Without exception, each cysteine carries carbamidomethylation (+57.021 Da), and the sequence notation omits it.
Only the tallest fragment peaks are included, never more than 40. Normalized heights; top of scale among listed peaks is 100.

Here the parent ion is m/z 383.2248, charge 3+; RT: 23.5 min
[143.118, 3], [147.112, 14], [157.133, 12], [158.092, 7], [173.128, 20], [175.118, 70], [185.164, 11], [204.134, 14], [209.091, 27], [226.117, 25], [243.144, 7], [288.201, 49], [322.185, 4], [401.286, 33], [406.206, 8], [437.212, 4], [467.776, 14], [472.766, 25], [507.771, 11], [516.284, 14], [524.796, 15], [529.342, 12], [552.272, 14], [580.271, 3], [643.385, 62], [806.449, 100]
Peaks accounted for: 175.118 is y1 +R | 288.201 is y2 +L | 401.286 is y3 +L | 529.342 is y4 +Q | 643.385 is y5 +N | 806.449 is y6 +Y | 467.776 is y7(2+) +K | 524.796 is y8(2+) +N | 158.092 is y1-NH3 | 516.284 is y8-NH3(2+) | 243.144 is NK internal | 406.206 is NKY internal
Call: VNKYNQLLR (near certain)
Calculated monoisotopic mass: 1146.6509 Da | Share of listed intensity explained: 68% | Bond coverage: 8 of 8 | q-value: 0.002 | Precursor neutral mass: 1146.653 Da

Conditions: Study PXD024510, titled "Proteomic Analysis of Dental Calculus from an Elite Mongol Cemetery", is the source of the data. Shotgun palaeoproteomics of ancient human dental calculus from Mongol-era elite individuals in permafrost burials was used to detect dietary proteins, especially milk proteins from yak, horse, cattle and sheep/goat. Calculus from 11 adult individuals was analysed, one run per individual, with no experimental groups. Dental calculus demineralised and proteins extracted by SP3 modified for calculus, trypsin digestion; nanoLC on C18 HSS T3 column, Q Exactive or Q Exactive HF, data-dependent top-12 HCD. Experimental condition: organism: Homo sapiens; material: dental calculus (archaeological); extract: SP3 protein extraction, trypsin digest. enzyme=trypsin.